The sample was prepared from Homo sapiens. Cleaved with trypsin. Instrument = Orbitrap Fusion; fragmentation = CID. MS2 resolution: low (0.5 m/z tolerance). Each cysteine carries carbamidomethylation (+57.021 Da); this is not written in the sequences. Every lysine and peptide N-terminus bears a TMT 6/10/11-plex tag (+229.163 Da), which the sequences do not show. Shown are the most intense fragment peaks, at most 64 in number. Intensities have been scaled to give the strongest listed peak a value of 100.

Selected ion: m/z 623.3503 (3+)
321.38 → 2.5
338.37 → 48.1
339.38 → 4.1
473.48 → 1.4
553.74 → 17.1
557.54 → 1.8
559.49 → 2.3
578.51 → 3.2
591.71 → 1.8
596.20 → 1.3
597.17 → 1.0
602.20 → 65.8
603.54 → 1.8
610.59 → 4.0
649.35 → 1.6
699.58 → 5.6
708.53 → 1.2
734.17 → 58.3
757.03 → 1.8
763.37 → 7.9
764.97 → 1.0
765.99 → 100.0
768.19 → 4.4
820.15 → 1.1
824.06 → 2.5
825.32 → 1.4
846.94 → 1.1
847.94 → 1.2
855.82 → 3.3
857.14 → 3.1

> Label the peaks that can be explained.
338.37 y2
553.74 y7(2+)
734.17 y10(2+)
763.37 b5
610.59 b7(2+)
765.99 b10(2+)
699.58 b9-18(2+)

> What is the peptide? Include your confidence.
1. ATVM[+15.9949]DVKPVDYR: 98%